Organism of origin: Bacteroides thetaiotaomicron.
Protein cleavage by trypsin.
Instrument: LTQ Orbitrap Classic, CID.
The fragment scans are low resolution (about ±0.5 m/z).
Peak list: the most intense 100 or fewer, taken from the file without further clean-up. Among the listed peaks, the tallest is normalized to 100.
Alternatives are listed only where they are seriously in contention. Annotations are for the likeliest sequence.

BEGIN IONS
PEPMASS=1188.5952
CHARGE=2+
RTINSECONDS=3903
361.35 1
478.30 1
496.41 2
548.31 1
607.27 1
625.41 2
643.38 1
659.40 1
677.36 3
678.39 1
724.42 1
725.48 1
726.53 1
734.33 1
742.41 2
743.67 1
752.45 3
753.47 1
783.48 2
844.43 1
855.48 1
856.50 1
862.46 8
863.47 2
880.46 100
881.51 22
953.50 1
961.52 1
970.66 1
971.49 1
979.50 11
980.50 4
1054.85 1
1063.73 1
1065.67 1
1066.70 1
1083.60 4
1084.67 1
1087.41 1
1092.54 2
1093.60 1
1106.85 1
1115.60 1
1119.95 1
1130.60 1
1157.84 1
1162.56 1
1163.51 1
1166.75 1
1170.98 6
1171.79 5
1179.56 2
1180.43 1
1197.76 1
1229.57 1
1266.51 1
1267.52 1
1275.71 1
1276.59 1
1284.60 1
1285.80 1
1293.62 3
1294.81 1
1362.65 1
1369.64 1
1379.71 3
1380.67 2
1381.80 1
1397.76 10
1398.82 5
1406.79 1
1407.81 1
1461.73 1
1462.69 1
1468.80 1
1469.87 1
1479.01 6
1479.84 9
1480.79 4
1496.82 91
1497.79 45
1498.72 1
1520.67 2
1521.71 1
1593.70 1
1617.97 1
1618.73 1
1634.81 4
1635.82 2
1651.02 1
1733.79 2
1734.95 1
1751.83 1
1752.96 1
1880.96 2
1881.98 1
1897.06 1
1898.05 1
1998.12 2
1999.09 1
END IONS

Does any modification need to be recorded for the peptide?
No reportable modification.

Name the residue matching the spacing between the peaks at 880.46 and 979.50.
Gap 99.04: valine (V), residue mass 99.07.

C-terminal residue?
Lysine, written K.

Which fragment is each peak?
- y8, 880.46
- y9 +V, 979.50
- y12 +NSL, 1293.62
- y15 +NNL, 1634.81
- b6, 742.41
- b9 +NNL, 1083.60
- b12 +NSL, 1397.76
- b13 +V, 1496.82
- y8-18, 862.46
- b12-18, 1379.71
- b13-17, 1479.84
- y8 13C, 881.51
- y9 13C, 980.50
- b9 13C, 1084.67
- y12 13C, 1294.81
- b12 13C, 1398.82
- b13-17 13C, 1480.79
- b13 13C, 1497.79
- y15 13C, 1635.82

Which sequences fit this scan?
HLQTYVNNLNSLVPGTEYEGK (confident, 99%)

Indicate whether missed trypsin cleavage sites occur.
Zero missed sites.

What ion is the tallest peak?
The peak at m/z 880.46 is the ion y8, which here means the last 8 residues (PGTEYEGK), charge 1+.

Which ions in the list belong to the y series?
y8, y9, y12 and y15.